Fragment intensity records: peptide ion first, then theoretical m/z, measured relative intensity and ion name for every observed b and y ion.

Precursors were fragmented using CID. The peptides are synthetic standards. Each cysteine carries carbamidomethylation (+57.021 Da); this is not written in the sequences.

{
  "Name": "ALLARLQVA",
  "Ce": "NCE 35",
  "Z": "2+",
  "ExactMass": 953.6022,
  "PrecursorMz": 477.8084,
  "mz": [185.128,189.123,263.179,293.687,298.213,317.182,329.206,369.250,383.750,385.748,430.266,433.285,442.290,525.351,586.367,638.435,657.404,766.493,770.488,865.562,883.572],
  "intensity": [719,1049,3,5,463,214,4,264,648,1741,268,10000,173,374,325,420,1207,2585,2043,80,4],
  "ann": ["b2","y2","b5++","y5++","b3","y3","y6++","b4","b7++","y7++","y4","b8++","y8++","b5","y5","b6","y6","b7","y7","b8","y8"]
}

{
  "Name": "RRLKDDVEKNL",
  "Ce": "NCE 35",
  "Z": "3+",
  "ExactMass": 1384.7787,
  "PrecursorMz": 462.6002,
  "mz": [132.102,157.108,246.145,277.698,301.679,313.210,335.211,359.193,374.240,392.725,426.294,442.259,480.753,503.282,506.780,537.295,554.389,570.828,602.351,615.346,627.849,669.415,717.378,784.442,832.405,960.500,1012.553,1073.584],
  "intensity": [50,81,813,523,111,111,3490,58,529,5358,299,1247,155,147,4018,68,199,10000,791,77,667,231,780,406,46,7,15,5],
  "ann": ["y1","b2++","y2","b4++","y5++","b2","b5++","y6++","y3","b6++","b3","b7++","y8++","y4","b8++","y9++","b4","b9++","y5","y10++","b10++","b5","y6","b6","y7","y8","b8","y9"]
}

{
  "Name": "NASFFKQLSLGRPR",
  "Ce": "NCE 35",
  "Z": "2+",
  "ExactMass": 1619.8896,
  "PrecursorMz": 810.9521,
  "mz": [272.172,273.119,399.751,412.208,420.188,428.273,485.294,512.267,527.828,567.256,597.319,598.378,601.362,674.896,675.370,685.410,718.412,723.896,753.931,798.494,823.410,926.553,936.494,1023.526,1054.648,1136.610,1193.631,1201.716,1348.785,1349.732,1446.785],
  "intensity": [235,61,48,23,84,170,120,89,113,734,292,242,231,414,10000,340,379,263,515,302,142,250,101,381,145,73,373,113,88,280,157],
  "ann": ["y2","b3","y7++","b7++","b4","y3","y4","b9++","y9++","b5","b11++","y5","y10++","y11++","b12++","y6","y12++","b13++","y13++","y7","b7","y8","b8","b9","y9","b10","b11","y10","y11","b12","b13"]
}